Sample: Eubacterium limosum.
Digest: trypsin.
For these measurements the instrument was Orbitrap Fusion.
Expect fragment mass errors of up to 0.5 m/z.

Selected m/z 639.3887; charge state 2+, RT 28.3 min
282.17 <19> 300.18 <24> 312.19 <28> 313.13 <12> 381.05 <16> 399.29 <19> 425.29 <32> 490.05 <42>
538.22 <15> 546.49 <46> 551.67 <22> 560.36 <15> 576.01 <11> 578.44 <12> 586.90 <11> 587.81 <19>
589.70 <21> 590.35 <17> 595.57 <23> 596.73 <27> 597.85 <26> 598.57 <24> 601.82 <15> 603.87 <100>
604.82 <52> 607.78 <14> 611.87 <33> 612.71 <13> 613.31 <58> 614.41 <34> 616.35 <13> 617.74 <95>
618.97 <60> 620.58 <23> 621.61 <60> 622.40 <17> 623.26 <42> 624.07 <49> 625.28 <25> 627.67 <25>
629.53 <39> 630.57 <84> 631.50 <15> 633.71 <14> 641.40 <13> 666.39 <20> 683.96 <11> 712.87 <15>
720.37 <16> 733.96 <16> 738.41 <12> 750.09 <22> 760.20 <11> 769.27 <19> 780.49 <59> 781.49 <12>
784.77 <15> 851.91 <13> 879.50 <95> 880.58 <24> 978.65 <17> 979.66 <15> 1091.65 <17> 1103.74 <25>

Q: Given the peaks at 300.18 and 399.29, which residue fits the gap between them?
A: Subtraction gives 99.11, which matches the residue mass of valine (V) (99.07).

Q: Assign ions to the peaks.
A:
312.19	y2
425.29	y3
666.39	y5
780.49	y6
879.50	y7
978.65	y8
490.05	y8++
1091.65	y9
546.49	y9++
300.18	b3
399.29	b4
1103.74	b10
282.17	b3-H2O
630.57	prec-H2O++
781.49	y6 iso1
880.58	y7 iso1

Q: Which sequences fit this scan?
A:
#1 VSLVVNQLLHR, probability 0.99

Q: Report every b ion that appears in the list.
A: b3, b4 and b10.

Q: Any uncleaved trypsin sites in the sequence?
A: Missed sites: 0.

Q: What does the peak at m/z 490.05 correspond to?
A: The peak at m/z 490.05 is assigned to y8++, which represents the last 8 residues (VVNQLLHR), charge 2+.